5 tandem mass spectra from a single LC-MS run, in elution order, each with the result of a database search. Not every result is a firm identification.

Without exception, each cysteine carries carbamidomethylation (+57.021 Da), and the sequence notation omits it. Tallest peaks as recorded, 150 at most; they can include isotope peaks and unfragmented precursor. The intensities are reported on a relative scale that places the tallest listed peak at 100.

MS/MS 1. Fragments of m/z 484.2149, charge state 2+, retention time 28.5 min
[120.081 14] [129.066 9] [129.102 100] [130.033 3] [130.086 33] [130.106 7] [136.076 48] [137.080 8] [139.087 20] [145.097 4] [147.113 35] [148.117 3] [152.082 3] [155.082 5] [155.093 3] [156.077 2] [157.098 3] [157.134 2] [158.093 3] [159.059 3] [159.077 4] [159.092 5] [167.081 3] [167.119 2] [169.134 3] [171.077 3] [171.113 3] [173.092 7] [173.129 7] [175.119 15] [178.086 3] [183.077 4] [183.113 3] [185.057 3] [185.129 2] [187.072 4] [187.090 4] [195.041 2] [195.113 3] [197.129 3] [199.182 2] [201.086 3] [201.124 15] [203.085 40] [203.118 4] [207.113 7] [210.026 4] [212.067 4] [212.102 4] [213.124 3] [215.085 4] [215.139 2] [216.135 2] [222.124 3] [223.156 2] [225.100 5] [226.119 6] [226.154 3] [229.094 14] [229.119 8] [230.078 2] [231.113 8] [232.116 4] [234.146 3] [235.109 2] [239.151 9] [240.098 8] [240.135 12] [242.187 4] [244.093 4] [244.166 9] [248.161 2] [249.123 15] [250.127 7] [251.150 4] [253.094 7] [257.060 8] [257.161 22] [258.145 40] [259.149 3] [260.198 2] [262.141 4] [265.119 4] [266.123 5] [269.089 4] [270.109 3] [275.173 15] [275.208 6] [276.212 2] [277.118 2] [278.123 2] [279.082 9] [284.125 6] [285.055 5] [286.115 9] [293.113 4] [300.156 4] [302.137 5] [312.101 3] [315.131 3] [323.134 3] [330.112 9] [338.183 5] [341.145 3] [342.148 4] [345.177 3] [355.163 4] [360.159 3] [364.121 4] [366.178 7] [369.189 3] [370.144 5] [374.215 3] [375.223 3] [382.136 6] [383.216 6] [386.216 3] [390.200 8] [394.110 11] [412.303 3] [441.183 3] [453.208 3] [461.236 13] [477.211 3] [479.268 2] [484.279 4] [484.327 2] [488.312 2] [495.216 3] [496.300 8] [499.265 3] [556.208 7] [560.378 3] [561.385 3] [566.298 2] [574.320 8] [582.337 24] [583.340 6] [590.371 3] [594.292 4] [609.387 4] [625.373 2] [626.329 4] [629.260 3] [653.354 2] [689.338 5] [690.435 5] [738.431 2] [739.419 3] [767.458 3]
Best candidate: M(+15.99)MDIADQK
Estimated confidence: 0.75
Alternatives: MM(+15.99)DIADQK [0.25]
Interpreted peaks, taking the likeliest candidate: 147.113 = y1, 275.173 = y2, 390.200 = y3, 461.236 = y4, 574.320 = y5, 345.177 = y6++, 279.082 = b2, 394.110 = b3, 129.102 = y1-H2O, 130.086 = y1-NH3, 257.161 = y2-H2O, 258.145 = y2-NH3, 215.085 = b2-CH4SO, 330.112 = b3-CH4SO, 629.260 = b6-CH4SO, 300.156 = internal-DIA, 315.131 = internal-ADQ, 360.159 = internal-MDI, 130.106 = y1-H2O isotope, 148.117 = y1 isotope, 259.149 = y2-NH3 isotope

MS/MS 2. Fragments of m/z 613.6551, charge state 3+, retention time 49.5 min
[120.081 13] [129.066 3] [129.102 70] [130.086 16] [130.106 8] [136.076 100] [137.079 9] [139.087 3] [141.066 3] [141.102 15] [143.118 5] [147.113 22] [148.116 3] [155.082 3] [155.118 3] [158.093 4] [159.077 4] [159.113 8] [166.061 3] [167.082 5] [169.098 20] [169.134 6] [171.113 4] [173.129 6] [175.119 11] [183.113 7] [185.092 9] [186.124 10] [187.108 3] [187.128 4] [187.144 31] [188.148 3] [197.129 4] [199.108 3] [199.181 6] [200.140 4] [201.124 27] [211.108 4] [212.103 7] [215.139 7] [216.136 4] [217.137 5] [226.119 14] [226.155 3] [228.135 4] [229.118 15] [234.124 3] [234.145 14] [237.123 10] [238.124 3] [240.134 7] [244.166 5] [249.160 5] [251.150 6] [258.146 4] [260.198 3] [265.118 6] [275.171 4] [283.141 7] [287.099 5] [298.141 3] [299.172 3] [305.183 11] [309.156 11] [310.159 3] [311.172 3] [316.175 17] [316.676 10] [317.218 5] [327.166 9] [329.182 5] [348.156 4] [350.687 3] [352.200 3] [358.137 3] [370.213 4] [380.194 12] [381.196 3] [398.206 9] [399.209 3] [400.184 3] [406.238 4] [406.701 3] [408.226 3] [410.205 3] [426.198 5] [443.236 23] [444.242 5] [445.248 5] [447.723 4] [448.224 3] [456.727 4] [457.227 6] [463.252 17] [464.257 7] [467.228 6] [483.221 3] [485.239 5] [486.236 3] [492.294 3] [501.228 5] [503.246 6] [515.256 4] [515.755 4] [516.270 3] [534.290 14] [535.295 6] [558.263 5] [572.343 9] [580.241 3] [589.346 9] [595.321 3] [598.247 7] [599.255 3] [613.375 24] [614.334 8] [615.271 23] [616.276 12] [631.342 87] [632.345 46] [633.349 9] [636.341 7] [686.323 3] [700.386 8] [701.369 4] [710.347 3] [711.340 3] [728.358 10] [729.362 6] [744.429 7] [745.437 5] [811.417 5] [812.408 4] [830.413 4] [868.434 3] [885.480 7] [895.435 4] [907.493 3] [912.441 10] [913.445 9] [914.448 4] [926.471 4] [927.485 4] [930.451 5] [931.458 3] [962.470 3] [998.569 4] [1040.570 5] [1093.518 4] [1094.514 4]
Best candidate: KEAN(+0.98)GNITTYIPAGTASK via the M+2 peak
Estimated confidence: 0.85
Mods: deamidation on N4; Theoretical neutral mass: 1835.9265 Da
Interpreted peaks: 147.113 = y1, 234.145 = y2, 305.183 = y3, 463.252 = y5, 534.290 = y6, 631.342 = y7, 316.175 = y7++, 744.429 = y8, 907.493 = y9, 258.146 = b2, 329.182 = b3, 501.228 = b5, 615.271 = b6, 728.358 = b7, 930.451 = b9, 1093.518 = b10, 129.102 = y1-H2O, 130.086 = y1-NH3, 216.136 = y2-H2O, 240.134 = b2-H2O, 311.172 = b3-H2O, 426.198 = b4-H2O, 483.221 = b5-H2O, 598.247 = b6-NH3, 710.347 = b7-H2O, 711.340 = b7-NH3, 912.441 = b9-H2O, 456.727 = b9-H2O++, 129.066 = internal-AG, 141.066 = internal-GT-H2O, 141.102 = internal-PA-CO, 159.077 = internal-GT, 169.098 = internal-PA, 187.144 = internal-IT-CO, 197.129 = internal-IT-H2O, 200.140 = internal-NI-CO, 215.139 = internal-IT, 226.119 = internal-PAG, 228.135 = internal-NI, 237.123 = internal-TY-CO, 265.118 = internal-TY, 287.099 = internal-N(+0.98)GN, 327.166 = internal-PAGT, 358.137 = internal-AN(+0.98)GN, 398.206 = internal-PAGTA, 400.184 = internal-N(+0.98)GNI, 445.248 = internal-YIPA, 485.239 = internal-PAGTAS, 136.076 = imm. Y, 130.106 = y1-H2O isotope, 137.079 = imm. Y isotope, 148.116 = y1 isotope, 188.148 = internal-IT-CO isotope, 238.124 = internal-TY-CO isotope, 316.676 = y7++ isotope, 399.209 = internal-PAGTA isotope, 457.227 = b9-H2O++ isotope, 464.257 = y5 isotope, 535.295 = y6 isotope, 599.255 = b6-NH3 isotope, 616.276 = b6 isotope, 632.345 = y7 isotope, 633.349 = y7 2nd isotope, 729.362 = b7 isotope, 745.437 = y8 isotope, 913.445 = b9-H2O isotope, 914.448 = b9-H2O 2nd isotope, 931.458 = b9 isotope, 1094.514 = b10 isotope

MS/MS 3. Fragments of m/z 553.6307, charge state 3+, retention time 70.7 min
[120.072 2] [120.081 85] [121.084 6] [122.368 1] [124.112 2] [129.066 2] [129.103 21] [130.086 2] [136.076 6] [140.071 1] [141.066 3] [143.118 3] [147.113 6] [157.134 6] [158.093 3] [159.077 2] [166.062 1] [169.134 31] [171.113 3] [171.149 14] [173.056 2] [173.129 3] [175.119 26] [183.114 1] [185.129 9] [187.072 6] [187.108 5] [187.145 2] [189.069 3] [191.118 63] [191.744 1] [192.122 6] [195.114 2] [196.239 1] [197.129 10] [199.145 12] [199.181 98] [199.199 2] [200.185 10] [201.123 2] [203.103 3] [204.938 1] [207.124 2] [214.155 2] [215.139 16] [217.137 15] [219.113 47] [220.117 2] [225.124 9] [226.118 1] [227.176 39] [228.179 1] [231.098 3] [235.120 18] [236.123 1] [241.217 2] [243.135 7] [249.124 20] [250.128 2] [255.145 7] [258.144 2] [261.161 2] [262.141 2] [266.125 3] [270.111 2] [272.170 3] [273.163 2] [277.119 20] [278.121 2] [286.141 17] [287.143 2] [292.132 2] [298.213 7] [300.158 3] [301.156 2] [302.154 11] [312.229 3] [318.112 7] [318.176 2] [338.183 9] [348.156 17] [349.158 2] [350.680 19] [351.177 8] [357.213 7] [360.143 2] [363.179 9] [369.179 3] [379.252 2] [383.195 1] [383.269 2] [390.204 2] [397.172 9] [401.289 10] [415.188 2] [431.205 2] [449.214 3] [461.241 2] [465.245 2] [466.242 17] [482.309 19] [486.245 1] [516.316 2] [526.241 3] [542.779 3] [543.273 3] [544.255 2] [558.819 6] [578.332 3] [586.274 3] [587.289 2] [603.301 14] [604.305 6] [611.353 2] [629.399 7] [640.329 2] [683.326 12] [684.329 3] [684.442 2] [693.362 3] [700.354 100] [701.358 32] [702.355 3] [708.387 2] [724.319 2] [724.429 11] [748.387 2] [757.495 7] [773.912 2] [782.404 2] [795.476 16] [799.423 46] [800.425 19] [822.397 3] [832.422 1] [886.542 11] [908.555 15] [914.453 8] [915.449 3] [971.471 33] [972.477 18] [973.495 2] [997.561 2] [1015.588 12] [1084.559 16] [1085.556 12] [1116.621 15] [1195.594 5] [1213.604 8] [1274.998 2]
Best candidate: LIAFELGDVPHQYR via the M+1 peak
Estimated confidence: 0.99
Mods: none; Theoretical neutral mass: 1656.8624 Da; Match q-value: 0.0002
Interpreted peaks: 175.119 = y1, 338.183 = y2, 466.242 = y3, 603.301 = y4, 302.154 = y4++, 700.354 = y5, 350.680 = y5++, 799.423 = y6, 914.453 = y7, 971.471 = y8, 1084.559 = y9, 542.779 = y9++, 1213.604 = y10, 227.176 = b2, 298.213 = b3, 158.093 = y1-NH3, 449.214 = y3-NH3, 586.274 = y4-NH3, 683.326 = y5-NH3, 1195.594 = y10-H2O, 199.181 = a2, 143.118 = internal-LG-CO, 157.134 = internal-IA-CO, 169.134 = internal-VP-CO, 171.113 = internal-LG, 173.056 = internal-GD, 185.129 = internal-IA, 191.118 = internal-AF-CO, 197.129 = internal-VP, 207.124 = internal-PH-CO, 215.139 = internal-EL-CO, 219.113 = internal-AF, 225.124 = internal-EL-H2O, 235.120 = internal-PH, 243.135 = internal-EL, 249.124 = internal-FE-CO, 266.125 = internal-HQ, 277.119 = internal-FE, 286.141 = internal-LGD, 292.132 = internal-QY, 300.158 = internal-ELG, 348.156 = internal-AFE, 363.179 = internal-PHQ, 369.179 = internal-GDVP, 390.204 = internal-FEL, 461.241 = internal-IAFE, 526.241 = internal-PHQY, 120.081 = imm. F, 136.076 = imm. Y, 121.084 = imm. F isotope, 192.122 = internal-AF-CO isotope, 200.185 = a2 isotope, 220.117 = internal-AF isotope, 228.179 = b2 isotope, 236.123 = internal-PH isotope, 250.128 = internal-FE-CO isotope, 278.121 = internal-FE isotope, 287.143 = internal-LGD isotope, 349.158 = internal-AFE isotope, 604.305 = y4 isotope, 684.329 = y5-NH3 isotope, 701.358 = y5 isotope, 702.355 = y5 2nd isotope, 800.425 = y6 isotope, 915.449 = y7 isotope, 972.477 = y8 isotope, 1085.556 = y9 isotope

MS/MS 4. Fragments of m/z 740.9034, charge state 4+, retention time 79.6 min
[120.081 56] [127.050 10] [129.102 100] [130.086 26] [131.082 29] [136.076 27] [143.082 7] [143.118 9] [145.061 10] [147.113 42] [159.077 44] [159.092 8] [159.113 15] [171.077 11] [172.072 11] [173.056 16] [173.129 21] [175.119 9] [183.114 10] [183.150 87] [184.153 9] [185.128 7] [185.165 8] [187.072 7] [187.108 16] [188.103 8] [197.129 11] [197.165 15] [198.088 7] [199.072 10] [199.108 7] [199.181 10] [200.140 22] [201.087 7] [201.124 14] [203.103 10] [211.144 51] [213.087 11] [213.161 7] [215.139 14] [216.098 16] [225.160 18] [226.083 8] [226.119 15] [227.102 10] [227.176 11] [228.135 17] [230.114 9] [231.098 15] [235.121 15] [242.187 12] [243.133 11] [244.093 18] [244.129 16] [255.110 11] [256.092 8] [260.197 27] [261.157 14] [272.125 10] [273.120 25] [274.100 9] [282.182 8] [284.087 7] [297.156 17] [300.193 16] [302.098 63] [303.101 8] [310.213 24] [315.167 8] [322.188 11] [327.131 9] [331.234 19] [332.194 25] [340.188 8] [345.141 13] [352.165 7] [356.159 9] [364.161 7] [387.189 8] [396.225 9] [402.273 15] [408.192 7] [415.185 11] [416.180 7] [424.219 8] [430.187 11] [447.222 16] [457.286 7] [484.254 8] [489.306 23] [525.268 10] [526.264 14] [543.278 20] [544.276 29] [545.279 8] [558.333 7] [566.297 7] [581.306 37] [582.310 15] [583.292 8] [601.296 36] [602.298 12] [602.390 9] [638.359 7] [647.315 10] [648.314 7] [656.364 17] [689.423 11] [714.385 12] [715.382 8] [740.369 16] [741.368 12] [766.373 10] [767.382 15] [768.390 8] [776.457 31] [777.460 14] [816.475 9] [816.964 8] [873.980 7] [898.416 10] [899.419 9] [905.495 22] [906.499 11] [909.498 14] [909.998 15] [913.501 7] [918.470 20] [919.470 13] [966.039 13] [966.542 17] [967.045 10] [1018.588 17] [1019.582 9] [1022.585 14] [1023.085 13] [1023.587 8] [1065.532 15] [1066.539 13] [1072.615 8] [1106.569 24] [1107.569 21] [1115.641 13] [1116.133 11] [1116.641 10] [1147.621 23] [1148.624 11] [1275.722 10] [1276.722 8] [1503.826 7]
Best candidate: TGNTENLSVILADKDLKELESSLSAALK via the M+1 peak
Estimated confidence: 0.99
Mods: none; Theoretical neutral mass: 2958.5761 Da; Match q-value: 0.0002
Interpreted peaks: 147.113 = y1, 260.197 = y2, 331.234 = y3, 402.273 = y4, 489.306 = y5, 602.390 = y6, 689.423 = y7, 776.457 = y8, 905.495 = y9, 1018.588 = y10, 1147.621 = y11, 1275.722 = y12, 638.359 = y12++, 1503.826 = y14, 816.475 = y15++, 873.980 = y16++, 909.498 = y17++, 966.039 = y18++, 1022.585 = y19++, 1115.641 = y21++, 159.077 = b2, 273.120 = b3, 129.102 = y1-H2O, 130.086 = y1-NH3, 242.187 = y2-H2O, 255.110 = b3-H2O, 256.092 = b3-NH3, 356.159 = b4-H2O, 131.082 = a2, 230.114 = internal-SAA, 282.182 = internal-LSV-H2O, 297.156 = internal-NLS-H2O, 300.193 = internal-LSV, 315.167 = internal-NLS, 327.131 = internal-NTE-H2O, 345.141 = internal-NTE, 777.460 = y8 isotope, 906.499 = y9 isotope, 909.998 = y17++ isotope, 966.542 = y18++ isotope, 967.045 = y18++ 2nd isotope, 1019.582 = y10 isotope, 1023.085 = y19++ isotope, 1023.587 = y19++ 2nd isotope, 1116.133 = y21++ isotope, 1116.641 = y21++ 2nd isotope, 1148.624 = y11 isotope, 1276.722 = y12 isotope

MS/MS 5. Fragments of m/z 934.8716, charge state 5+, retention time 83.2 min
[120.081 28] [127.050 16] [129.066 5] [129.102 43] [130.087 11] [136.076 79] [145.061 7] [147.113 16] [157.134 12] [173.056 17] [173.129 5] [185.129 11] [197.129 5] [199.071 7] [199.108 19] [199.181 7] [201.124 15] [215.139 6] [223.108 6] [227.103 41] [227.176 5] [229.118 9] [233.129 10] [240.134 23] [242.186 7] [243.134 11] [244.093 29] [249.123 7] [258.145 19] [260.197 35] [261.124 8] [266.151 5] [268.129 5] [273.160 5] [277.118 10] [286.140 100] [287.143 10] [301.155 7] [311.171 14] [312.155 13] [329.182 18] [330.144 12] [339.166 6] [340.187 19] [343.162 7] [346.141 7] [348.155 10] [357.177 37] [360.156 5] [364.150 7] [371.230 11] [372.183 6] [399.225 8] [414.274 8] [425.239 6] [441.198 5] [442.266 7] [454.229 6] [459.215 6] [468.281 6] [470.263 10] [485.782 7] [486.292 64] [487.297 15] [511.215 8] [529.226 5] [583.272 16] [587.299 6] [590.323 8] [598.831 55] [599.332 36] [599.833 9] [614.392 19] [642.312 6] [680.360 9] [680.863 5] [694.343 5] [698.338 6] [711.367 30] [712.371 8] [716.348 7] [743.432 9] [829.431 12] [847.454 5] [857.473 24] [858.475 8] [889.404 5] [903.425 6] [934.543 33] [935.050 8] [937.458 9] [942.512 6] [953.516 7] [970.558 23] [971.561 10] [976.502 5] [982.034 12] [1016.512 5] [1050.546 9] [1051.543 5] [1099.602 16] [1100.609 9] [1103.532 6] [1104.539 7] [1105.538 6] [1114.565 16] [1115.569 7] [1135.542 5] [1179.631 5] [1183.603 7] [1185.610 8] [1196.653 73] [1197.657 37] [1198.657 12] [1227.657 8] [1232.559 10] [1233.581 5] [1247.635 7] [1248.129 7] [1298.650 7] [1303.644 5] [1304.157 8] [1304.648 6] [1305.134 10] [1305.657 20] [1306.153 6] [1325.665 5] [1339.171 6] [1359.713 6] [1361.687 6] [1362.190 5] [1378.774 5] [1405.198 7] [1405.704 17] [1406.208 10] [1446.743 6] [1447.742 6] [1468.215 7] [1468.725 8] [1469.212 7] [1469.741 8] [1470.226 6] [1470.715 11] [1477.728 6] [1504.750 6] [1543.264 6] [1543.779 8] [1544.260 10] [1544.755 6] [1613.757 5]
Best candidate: GDLAGDLIEESLKEIFESLDEYERPLPYSYPELNEKPELK via the M+2 peak
Estimated confidence: 0.99
Mods: none; Theoretical neutral mass: 4667.3058 Da; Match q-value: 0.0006
Interpreted peaks: 147.113 = y1, 260.197 = y2, 486.292 = y4, 614.392 = y5, 743.432 = y6, 857.473 = y7, 970.558 = y8, 485.782 = y8++, 1099.602 = y9, 1196.653 = y10, 598.831 = y10++, 1359.713 = y11, 680.360 = y11++, 1446.743 = y12, 1247.635 = y20++, 1305.134 = y21++, 1361.687 = y22++, 1405.198 = y23++, 1543.264 = y25++, 173.056 = b2, 286.140 = b3, 357.177 = b4, 529.226 = b6, 642.312 = b7, 129.102 = y1-H2O, 130.087 = y1-NH3, 242.186 = y2-H2O, 371.230 = y3-H2O, 468.281 = y4-H2O, 1179.631 = y10-NH3, 590.323 = y10-NH3++, 268.129 = b3-H2O, 339.166 = b4-H2O, 511.215 = b6-H2O, 145.061 = a2, 258.145 = a3, 329.182 = a4, 129.066 = internal-AG, 157.134 = internal-LA-CO, 173.129 = internal-SL-CO, 185.129 = internal-LA, 199.108 = internal-PE-CO, 199.181 = internal-LI-CO, 201.124 = internal-SL, 215.139 = internal-IE-CO, 227.103 = internal-PE, 227.176 = internal-LI, 229.118 = internal-DL, 233.129 = internal-PY-CO, 243.134 = internal-IE, 244.093 = internal-NE, 249.123 = internal-FE-CO, 261.124 = internal-PY, 277.118 = internal-FE, 330.144 = internal-PYS-H2O, 340.187 = internal-PEL, 346.141 = internal-FES-H2O, 348.155 = internal-PYS, 364.150 = internal-FES, 399.225 = internal-GDLI, 454.229 = internal-PELN, 583.272 = internal-PELNE, 711.367 = internal-PELNEK, 120.081 = imm. F, 136.076 = imm. Y, 287.143 = b3 isotope, 487.297 = y4 isotope, 599.332 = y10++ isotope, 599.833 = y10++ 2nd isotope, 680.863 = y11++ isotope, 712.371 = internal-PELNEK isotope, 858.475 = y7 isotope, 971.561 = y8 isotope, 1100.609 = y9 isotope, 1197.657 = y10 isotope, 1198.657 = y10 2nd isotope, 1248.129 = y20++ isotope, 1362.190 = y22++ isotope, 1405.704 = y23++ isotope, 1406.208 = y23++ 2nd isotope, 1447.742 = y12 isotope

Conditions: The material is from Treponema denticola ATCC 35405. Label-free proteomics of Treponema denticola outer membrane vesicles and cellular fractions to localise outer membrane proteins and lipoproteins. Whole cell samples are compared with other fractions across replicates. The sample: strain: ATCC 35405. Proteolysis was carried out with trypsin. These are HCD spectra acquired on Q Exactive.